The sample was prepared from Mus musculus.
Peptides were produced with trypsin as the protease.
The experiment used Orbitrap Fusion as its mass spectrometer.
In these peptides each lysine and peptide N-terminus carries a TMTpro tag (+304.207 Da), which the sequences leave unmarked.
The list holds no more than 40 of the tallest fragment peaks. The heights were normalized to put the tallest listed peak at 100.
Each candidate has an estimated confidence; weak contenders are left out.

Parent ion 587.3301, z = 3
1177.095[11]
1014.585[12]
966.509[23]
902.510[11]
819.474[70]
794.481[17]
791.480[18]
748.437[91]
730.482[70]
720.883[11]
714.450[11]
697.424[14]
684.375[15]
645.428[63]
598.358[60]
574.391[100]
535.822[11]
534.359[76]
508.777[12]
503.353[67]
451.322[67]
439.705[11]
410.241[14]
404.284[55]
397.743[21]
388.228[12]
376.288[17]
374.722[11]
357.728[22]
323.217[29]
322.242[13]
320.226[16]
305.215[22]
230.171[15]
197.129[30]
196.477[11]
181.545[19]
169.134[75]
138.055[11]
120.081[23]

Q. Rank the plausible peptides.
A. VVAACAM(ox)PVM(ox)K (confidence 0.99)

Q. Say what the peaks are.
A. 451.322 is y1, 598.358 is y2, 697.424 is y3, 794.481 is y4, 397.743 is y4++, 404.284 is b1, 503.353 is b2, 574.391 is b3, 645.428 is b4, 748.437 is b5, 819.474 is b6, 966.509 is b7, 534.359 is y2-CH4SO, 730.482 is y4-CH4SO, 902.510 is b7-CH4SO, 376.288 is a1, 791.480 is a6, 169.134 is int(PV-CO), 197.129 is int(PV), 305.215 is tag ion

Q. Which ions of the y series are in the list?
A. y1, y2, y3 and y4.

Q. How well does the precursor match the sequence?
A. The expected m/z is 587.3303, making the error -0.4 ppm.

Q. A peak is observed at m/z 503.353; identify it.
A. The ion observed at m/z 503.353 is b2. It represents the first 2 residues (VV), charge 1+.

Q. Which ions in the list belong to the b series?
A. b1, b2, b3, b4, b5, b6 and b7.